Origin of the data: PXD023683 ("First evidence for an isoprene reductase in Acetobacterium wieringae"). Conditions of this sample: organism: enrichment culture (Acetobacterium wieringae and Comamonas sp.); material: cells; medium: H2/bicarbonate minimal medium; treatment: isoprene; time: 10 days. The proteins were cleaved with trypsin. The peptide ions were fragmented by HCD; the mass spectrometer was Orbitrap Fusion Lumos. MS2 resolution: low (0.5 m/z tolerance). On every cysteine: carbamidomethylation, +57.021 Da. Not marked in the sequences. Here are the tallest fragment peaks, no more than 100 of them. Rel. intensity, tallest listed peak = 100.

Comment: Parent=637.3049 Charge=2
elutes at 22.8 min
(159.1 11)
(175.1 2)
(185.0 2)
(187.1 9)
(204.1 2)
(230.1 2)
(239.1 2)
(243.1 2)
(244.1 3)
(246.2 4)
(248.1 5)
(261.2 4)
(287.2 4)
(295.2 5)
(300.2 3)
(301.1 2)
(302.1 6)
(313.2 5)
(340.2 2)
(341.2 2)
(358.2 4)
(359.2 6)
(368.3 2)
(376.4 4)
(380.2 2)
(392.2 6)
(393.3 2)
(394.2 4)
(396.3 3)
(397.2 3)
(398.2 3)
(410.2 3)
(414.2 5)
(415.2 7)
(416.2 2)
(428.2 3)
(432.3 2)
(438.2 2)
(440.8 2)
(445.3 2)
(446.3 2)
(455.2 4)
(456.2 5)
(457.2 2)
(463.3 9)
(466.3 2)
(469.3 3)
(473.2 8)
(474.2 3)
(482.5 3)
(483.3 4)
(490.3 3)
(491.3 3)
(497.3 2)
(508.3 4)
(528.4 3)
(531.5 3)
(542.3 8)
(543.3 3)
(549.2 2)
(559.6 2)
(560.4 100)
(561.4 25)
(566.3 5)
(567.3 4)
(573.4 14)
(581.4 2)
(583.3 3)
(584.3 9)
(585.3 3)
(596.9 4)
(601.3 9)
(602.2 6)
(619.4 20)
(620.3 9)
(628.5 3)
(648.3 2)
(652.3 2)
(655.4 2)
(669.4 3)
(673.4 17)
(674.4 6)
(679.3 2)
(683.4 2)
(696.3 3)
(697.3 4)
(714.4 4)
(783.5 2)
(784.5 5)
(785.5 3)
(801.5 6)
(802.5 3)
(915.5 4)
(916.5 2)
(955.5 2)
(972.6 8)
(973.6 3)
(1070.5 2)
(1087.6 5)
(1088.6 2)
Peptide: DADGNQIPSQTK (99%)
Modified residues: none | Monoisotopic mass: 1272.5946 Da | Intensity explained: 60% | Bond coverage: 9 of 11 | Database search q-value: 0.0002 | Observed mass: 1272.595 Da | Stretches of unproven order: D1-A2, T11-K12
Peak identities: 159.1 = a2 | 187.1 = b2 | 248.1 = y2 | 302.1 = b3 | 358.2 = y3-H2O | 359.2 = b4 | 376.4 = y3 | 455.2 = b5-H2O | 456.2 = b5-NH3 | 457.2 = b5-NH3 isotope | 463.3 = y4 | 473.2 = b5 | 474.2 = b5 isotope | 542.3 = y5-H2O | 560.4 = y5 | 561.4 = y5 isotope | 573.4 = a6 | 583.3 = b6-H2O | 584.3 = b6-NH3 | 585.3 = b6-NH3 isotope | 601.3 = b6 | 655.4 = y6-H2O | 673.4 = y6 | 674.4 = y6 isotope | 696.3 = b7-H2O | 714.4 = b7 | 784.5 = y7-NH3 | 785.5 = y7-NH3 isotope | 801.5 = y7 | 802.5 = y7 isotope | 915.5 = y8 | 916.5 = y8 isotope | 972.6 = y9 | 973.6 = y9 isotope | 1070.5 = y10-NH3 | 1087.6 = y10 | 1088.6 = y10 isotope